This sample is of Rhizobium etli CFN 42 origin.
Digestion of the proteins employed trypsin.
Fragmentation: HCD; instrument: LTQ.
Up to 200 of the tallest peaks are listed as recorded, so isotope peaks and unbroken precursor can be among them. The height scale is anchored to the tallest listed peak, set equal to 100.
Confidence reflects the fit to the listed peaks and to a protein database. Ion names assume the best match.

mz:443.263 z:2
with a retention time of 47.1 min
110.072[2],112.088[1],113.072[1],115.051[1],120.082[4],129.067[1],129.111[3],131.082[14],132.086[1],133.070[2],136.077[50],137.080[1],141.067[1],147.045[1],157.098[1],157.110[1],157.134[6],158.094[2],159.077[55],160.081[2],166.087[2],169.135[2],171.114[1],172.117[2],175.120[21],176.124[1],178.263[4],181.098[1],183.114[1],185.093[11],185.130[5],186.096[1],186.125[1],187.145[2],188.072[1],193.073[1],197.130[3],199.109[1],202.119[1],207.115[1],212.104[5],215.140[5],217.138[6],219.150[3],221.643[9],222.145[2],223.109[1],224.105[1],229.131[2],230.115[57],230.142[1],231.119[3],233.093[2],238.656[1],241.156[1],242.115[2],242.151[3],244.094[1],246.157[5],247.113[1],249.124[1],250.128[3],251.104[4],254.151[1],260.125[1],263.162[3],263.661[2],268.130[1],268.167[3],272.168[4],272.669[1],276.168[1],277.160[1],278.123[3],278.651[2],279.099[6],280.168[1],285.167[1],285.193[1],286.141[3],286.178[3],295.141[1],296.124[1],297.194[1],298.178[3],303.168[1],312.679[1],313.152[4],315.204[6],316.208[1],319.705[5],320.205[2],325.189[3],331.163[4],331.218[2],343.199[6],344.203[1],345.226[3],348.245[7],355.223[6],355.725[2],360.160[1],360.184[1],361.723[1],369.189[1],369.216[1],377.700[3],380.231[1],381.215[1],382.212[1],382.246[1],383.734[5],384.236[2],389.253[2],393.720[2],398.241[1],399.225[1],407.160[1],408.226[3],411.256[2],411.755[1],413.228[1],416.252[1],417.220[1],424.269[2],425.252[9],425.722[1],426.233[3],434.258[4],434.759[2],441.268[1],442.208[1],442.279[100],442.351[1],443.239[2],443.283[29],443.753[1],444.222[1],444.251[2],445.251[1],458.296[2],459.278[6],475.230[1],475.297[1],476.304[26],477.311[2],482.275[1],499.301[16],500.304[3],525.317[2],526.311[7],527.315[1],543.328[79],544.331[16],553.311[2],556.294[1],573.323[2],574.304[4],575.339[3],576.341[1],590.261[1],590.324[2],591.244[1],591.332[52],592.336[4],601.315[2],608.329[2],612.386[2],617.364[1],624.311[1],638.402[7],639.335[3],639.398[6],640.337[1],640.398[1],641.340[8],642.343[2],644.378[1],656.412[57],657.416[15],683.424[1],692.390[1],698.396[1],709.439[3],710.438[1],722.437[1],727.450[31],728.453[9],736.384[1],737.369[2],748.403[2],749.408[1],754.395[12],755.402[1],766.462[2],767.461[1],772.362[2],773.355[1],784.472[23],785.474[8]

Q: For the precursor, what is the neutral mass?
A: That works out to 884.511 Da: (m/z − 1.00728) × 2.

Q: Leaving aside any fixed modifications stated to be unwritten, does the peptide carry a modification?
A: The answer is no.

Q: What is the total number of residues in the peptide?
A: The peptide has 9 residues.

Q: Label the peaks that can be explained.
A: 175.120 y1 +R | 246.157 y2 +A | 345.226 y3 +V | 221.643 y4++ +P | 543.328 y5 +T | 272.168 y5++ | 656.412 y6 +L | 727.450 y7 +A | 784.472 y8 +G | 159.077 b2 +TG | 230.115 b3 +A | 343.199 b4 +L | 157.110 y1-H2O | 158.094 y1-NH3 | 229.131 y2-NH3 | 424.269 y4-H2O | 425.252 y4-NH3 | 525.317 y5-H2O | 263.162 y5-H2O++ | 638.402 y6-H2O | 319.705 y6-H2O++ | 709.439 y7-H2O | 355.223 y7-H2O++ | 766.462 y8-H2O | 383.734 y8-H2O++ | 141.067 b2-H2O | 212.104 b3-H2O | 325.189 b4-H2O | 426.233 b5-H2O | 131.082 a2 | 202.119 a3 | 315.204 a4 | 434.258 p-H2O++ | 129.067 GA internal | 157.134 AL-CO internal | 169.135 PV-CO internal | 171.114 VA internal | 181.098 TP-H2O internal | 185.130 AL internal | 187.145 LT-CO internal | 197.130 PV internal | 199.109 TP internal | 215.140 LT internal | 242.151 GAL internal | 268.167 PVA internal | 280.168 TPV-H2O internal | 286.178 ALT internal | 298.178 TPV internal | 369.216 TPVA internal | 112.088 imm(R-NH3) | 132.086 a2 iso1 | 160.081 b2 iso1 | 176.124 y1 iso1 | 222.145 y4++ iso1 | 231.119 b3 iso1 | 272.669 y5++ iso1 | 316.208 a4 iso1 | 320.205 y6-H2O++ iso1 | 344.203 b4 iso1 | 355.725 y7-H2O++ iso1 | 384.236 y8-H2O++ iso1 | 434.759 p-H2O++ iso1 | 544.331 y5 iso1 | 657.416 y6 iso1 | 710.438 y7-H2O iso1 | 728.453 y7 iso1 | 767.461 y8-H2O iso1 | 785.474 y8 iso1

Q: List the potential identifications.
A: TGALTPVAR [near certain]

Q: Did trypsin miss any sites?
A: Missed sites: 0.

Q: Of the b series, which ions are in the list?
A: b2, b3 and b4.

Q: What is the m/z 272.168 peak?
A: m/z 272.168 is labelled y5++, which refers to the last 5 residues (TPVAR), charge 2+.

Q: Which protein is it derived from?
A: DNA ligase (ligA, Q2K6D3), residues 346 to 354.